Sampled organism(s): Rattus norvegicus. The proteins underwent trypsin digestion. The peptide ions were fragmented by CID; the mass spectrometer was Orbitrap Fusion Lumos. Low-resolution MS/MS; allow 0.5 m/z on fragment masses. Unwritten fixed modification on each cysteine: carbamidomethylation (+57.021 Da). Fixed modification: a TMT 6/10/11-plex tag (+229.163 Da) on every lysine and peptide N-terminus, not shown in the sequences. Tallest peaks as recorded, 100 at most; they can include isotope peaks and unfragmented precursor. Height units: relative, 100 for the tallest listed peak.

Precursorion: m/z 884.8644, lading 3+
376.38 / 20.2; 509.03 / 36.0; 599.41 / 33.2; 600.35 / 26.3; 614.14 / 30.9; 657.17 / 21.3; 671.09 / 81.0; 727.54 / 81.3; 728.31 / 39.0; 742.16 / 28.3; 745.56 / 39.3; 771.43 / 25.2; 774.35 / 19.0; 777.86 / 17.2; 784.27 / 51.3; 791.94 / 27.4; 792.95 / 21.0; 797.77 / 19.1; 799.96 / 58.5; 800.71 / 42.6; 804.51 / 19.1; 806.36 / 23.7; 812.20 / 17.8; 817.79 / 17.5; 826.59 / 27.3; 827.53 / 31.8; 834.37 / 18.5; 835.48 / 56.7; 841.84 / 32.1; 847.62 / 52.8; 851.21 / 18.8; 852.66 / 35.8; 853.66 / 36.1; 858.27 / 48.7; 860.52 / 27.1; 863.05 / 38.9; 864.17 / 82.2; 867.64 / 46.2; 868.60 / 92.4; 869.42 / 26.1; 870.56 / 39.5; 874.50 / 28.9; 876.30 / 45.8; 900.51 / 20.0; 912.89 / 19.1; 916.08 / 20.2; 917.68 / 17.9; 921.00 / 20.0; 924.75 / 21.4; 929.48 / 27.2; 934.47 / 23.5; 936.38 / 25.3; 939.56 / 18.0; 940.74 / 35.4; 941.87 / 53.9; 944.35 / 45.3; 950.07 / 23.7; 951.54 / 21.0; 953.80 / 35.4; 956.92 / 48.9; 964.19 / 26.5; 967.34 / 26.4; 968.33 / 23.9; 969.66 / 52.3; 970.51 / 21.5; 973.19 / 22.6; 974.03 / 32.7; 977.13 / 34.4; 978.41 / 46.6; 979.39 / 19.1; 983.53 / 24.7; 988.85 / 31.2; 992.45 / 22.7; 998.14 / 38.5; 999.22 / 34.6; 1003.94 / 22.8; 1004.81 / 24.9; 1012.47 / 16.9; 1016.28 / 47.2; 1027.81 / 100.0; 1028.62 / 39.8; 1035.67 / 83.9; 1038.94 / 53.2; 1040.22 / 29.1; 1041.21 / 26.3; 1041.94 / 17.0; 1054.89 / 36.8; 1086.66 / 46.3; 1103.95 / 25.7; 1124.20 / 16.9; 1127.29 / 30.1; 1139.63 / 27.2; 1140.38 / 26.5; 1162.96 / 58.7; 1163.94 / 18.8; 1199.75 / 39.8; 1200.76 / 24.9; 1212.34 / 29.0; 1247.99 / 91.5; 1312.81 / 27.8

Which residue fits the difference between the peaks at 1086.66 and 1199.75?
Difference 113.09, in line with leucine or isoleucine (L/I) (residue mass 113.08).

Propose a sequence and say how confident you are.
VAGMAKPNLIISVEGDLVVIR
Probability: 0.99

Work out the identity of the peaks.
599.41: y5, 771.43: y7 +GD, 900.51: y8 +E, 1086.66: y10 +SV, 1199.75: y11 +I, 1312.81: y12 +I, 657.17: y12²⁺, 1127.29: y19²⁺, 1162.96: y20²⁺ +A, 509.03: b6²⁺, 671.09: b9²⁺ +PNL, 727.54: b10²⁺ +I, 784.27: b11²⁺ +I, 827.53: b12²⁺ +S, 941.87: b14²⁺ +VE, 1027.81: b16²⁺ +GD, 1200.76: y11 13C

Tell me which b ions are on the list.
b6, b9, b10, b11, b12, b14 and b16.

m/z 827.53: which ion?
The peak at m/z 827.53 comes from b12²⁺, that is, the first 12 residues (VAGMAKPNLIIS), charge 2+.